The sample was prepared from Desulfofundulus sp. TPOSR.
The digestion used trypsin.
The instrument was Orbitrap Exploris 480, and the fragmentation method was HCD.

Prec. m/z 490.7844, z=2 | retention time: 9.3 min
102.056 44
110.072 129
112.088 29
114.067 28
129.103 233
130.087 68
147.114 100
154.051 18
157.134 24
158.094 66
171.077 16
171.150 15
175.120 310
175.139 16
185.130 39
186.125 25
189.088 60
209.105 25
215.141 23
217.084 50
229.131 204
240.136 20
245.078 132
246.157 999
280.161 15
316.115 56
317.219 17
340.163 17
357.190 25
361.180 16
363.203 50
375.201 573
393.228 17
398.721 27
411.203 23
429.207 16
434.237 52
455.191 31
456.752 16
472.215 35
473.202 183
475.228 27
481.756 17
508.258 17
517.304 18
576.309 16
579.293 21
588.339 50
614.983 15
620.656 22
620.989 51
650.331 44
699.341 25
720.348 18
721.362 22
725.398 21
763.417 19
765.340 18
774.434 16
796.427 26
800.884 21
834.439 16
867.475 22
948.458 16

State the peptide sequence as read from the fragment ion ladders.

From precursor m/z 490.7844 and charge 2+, the neutral mass comes to 979.554 Da.

y series, C-terminal residue first, counted from water plus a proton (19.018):
y1 147.114: +128.096 = K
y ion 517.304: +370.190 = unidentified residues
y ion 588.339: +71.035 = A
y ion 725.398: +137.059 = H
y ion 796.427: +71.029 = A
y ion 867.475: +71.048 = A
From the final y ion to the full peptide (MH+): 113.09 = L/I

For the b series, read from the N-terminus and start from a proton (1.007):
b2 185.130: +184.123 = a gap consistent with A + L/I
b4 393.228: +208.098 = a gap consistent with A + H
b ion 650.331: +257.103 = a gap consistent with A + W, or E + Q
b ion 763.417: +113.086 = L/I
b ion 834.439: +71.022 = A
What remains between the final b ion and the whole peptide (MH+, less water)? 128.11 = K

Across the two ladders, b 650.331 to the complement of y 517.304: 186.07 = a gap consistent with W, or A + D, or E + G

These singly charged ions give only part of the sequence: LAAHA{186.07}LAK. L stands for leucine or isoleucine, which have the same mass.

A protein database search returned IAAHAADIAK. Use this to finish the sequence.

The gap of 186.07 is AD, calculated 186.064.
Its calculated mass is 979.545 Da, and the precursor gives 979.554.

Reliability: 99%
Ions assigned: y1+ +K 147.11 | y5+ 517.30 | y6+ +A 588.34 | y7+ +H 725.40 | y7++ 363.20 | y8+ +A 796.43 | y8++ 398.72 | y9+ +A 867.48 | y9++ 434.24 | b2+ +IA 185.13 | b4+ +AH 393.23 | b7+ +AAD 650.33 | b8+ +I 763.42 | b9+ +A 834.44 | y1-H2O+ 129.10 | y1-NH3+ 130.09 | a2+ 157.13 | imm. H 110.07